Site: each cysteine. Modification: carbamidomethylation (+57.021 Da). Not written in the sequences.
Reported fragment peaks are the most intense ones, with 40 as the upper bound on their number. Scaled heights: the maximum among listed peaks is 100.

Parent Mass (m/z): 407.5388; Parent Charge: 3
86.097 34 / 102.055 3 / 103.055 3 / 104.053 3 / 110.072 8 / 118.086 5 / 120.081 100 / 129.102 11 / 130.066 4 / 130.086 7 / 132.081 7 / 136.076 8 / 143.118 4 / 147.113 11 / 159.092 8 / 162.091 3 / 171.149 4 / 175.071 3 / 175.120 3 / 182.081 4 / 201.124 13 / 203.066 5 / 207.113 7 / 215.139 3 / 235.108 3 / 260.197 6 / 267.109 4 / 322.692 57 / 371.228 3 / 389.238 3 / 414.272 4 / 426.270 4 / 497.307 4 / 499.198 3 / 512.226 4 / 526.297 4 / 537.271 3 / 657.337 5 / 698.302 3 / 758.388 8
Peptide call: FSDLTMHELK - almost certain, 99%
PTMs: none
Elemental formula: C54H85N13O17S
Monoisotopic mass: 1219.5907 Da
Error: +3.2 ppm
Share of listed intensity explained: 63%
Cleavages seen: 8 of 9
Source protein: Transcription elongation factor SPT5 (SUPT5H, O00267)
Order taken from the database: D3-L4
Peak assignments:
m/z 86.097: immonium L/I
m/z 102.055: immonium E
m/z 104.053: immonium M
m/z 110.072: immonium H
m/z 120.081: immonium F
m/z 129.102: y_1-H2O
m/z 130.086: y_1-NH3
m/z 147.113: y_1
m/z 175.071: int(SD-CO)
m/z 203.066: int(SD)
m/z 207.113: a_2
m/z 215.139: int(LT)
m/z 235.108: b_2
m/z 260.197: y_2
m/z 267.109: int(HE)
m/z 371.228: y_3-H2O
m/z 389.238: y_3
m/z 499.198: int(TMHE)
m/z 526.297: y_4
m/z 537.271: y_9++
m/z 657.337: y_5
m/z 758.388: y_6

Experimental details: The biological material was derived from Homo sapiens. Conditions of this sample: material: peripheral blood mononuclear cell nuclear extract; treatment: none (nuclear proteome); extract: nuclear extract, FASP digest; method: label-free, SAX fractionation; fraction: SAX pH 6. Fragmentation method: HCD.